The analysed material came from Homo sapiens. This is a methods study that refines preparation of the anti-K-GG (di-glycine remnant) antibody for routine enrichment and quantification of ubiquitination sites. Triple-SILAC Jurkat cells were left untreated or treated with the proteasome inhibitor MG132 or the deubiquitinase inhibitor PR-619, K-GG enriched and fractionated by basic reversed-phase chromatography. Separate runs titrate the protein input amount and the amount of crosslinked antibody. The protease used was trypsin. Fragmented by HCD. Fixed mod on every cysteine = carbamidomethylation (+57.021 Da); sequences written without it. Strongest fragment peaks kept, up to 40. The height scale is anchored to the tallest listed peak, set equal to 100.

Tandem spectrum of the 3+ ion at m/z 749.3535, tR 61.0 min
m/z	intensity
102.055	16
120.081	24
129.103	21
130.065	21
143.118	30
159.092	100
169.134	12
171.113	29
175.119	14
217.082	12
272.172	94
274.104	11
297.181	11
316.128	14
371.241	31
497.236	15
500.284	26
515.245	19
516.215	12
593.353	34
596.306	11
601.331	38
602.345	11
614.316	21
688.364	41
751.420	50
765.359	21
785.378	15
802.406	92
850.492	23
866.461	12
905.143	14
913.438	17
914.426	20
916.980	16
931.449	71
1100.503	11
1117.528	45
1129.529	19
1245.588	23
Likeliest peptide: GLSEGAVSGGWGAWENSTEVPR, probability 99%
PTMs: none
Molecular formula: C97H144N28O34
Error: -0.6 ppm
Matched intensity: 75%
Bond coverage: 13 of 21
Organism: Homo sapiens
Order not fixed by the main ion series: G1-L2, S3-A6, S8-W11, G12-A13
Fragment assignments:
102.055 → immonium E
143.118 → a2
159.092 → immonium W
171.113 → b2
175.119 → y1
217.082 → internal SE
272.172 → y2
274.104 → internal SEG
316.128 → internal WE
371.241 → y3
497.236 → b6-H2O
500.284 → y4
515.245 → b6
596.306 → b7-H2O
601.331 → y5
614.316 → b7
688.364 → y6
785.378 → y7-NH3
802.406 → y7
913.438 → y8-H2O
914.426 → y8-NH3
931.449 → y8
1100.503 → y9-NH3
1117.528 → y9
1129.529 → b13
1245.588 → y11